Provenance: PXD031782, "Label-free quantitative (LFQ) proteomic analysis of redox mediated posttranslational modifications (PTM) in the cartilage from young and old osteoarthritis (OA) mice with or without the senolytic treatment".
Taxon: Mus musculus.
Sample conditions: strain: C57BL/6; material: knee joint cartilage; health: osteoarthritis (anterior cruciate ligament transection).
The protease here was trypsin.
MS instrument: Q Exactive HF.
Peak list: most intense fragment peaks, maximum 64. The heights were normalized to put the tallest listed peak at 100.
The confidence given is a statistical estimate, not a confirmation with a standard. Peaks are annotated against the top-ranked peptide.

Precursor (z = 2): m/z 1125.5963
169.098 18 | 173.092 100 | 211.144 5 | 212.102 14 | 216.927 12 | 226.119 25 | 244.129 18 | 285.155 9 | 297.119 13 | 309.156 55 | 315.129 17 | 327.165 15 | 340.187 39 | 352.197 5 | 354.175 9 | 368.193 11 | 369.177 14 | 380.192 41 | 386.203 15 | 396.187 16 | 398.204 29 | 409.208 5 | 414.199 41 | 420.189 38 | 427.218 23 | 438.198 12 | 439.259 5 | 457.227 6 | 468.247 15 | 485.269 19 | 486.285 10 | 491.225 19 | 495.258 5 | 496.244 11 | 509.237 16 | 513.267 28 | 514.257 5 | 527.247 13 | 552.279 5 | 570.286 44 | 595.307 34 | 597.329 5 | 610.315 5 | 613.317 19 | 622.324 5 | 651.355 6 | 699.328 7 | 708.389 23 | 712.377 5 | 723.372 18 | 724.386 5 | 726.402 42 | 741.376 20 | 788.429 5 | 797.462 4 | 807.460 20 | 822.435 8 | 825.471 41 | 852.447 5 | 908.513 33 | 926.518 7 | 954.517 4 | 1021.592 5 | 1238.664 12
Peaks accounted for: 173.092 = y2, 244.129 = y3, 570.286 = y7, 699.328 = y8, 414.199 = b5, 513.267 = b6, 610.315 = b7, 852.447 = b9, 1238.664 = b13, 226.119 = y3-H2O, 327.165 = y4-H2O, 552.279 = y7-H2O, 396.187 = b5-H2O, 495.258 = b6-H2O, 386.203 = a5, 485.269 = a6, 285.155 = int GGAV, 315.129 = int EGGA, 340.187 = int PLE, 398.204 = int PAGTA, 427.218 = int PLES, 439.259 = int VPLE, 613.317 = int PLESSV
Top hit: VEGGAVPLESSVLVTIEPAGTAPG
Confidence in the match: 90%
Modified residues: none
Elemental formula: C99H164N24O35
Precursor mass error: -0.5 ppm
Share of listed intensity explained: 44%
Bond coverage: 9 of 23
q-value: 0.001
Precursor neutral mass: 2249.178 Da
Specificity: one end was not made by the enzyme
Order not shown by the fragments: V1-A5, L8-E9, S10-L13, V14-I16, P18-T21, P23-G24